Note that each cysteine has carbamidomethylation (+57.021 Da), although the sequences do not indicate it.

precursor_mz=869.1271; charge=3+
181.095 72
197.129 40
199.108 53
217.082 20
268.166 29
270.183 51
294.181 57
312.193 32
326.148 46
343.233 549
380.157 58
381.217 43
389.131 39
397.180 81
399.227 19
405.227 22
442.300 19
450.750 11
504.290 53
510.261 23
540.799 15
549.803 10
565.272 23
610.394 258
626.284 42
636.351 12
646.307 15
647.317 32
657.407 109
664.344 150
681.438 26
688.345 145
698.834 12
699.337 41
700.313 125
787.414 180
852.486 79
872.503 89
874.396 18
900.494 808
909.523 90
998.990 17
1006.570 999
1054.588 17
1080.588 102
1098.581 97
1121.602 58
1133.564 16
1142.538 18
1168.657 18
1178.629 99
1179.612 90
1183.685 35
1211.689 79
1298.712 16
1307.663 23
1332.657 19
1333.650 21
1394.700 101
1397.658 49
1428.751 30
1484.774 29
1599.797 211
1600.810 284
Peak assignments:
  197.13 internal-VP
  199.11 internal-PT
  217.08 internal-SE
  268.17 internal-PAV
  294.18 internal-LPT-18
  312.19 internal-LPT
  326.15 internal-PGGN
  343.23 y3
  389.13 internal-SEGD
  399.23 internal-ADVL
  405.23 b3
  442.30 y4
  450.75 b8(2+)
  540.80 b10-18(2+)
  549.80 b10(2+)
  610.39 y6
  681.44 y7
  688.35 b6
  787.41 b7
  852.49 y9
  872.50 a8
  900.49 b8
  909.52 y10
  1006.57 y11
  1080.59 b10-18
  1098.58 b10
  1121.60 y12
  1178.63 y13
  1183.69 a11
  1211.69 b11
  1298.71 b12
  1307.66 y14
  1394.70 y15
  1484.77 b14
  1599.80 b15
  1600.81 b15 13C
Putative peptide: FTRPADVLPTLSEGDPGGNAPAVPVK
Certainty: 99%
Elemental formula: C116H185N31O37
Cleavages seen: 16 of 25
Neutral mass: 2604.359 Da
Order taken from the database: F1-R3, P4-D6, P9-T10, G18-N19, P21-A22, P24-K26

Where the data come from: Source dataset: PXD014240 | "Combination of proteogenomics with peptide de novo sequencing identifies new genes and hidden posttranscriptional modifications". Organism: Sordaria macrospora. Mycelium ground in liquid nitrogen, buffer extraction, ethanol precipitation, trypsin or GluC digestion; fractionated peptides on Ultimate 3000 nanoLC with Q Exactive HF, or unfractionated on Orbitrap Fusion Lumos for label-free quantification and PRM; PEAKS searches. Conditions of this sample: strain: R19027 (wild type); genotype: wild type; genome: PRJNA391581; material: mycelium; time: 7 days; medium: BMM liquid medium; method: trypsin digestion, pH 8. Proteins were proteolysed with trypsin.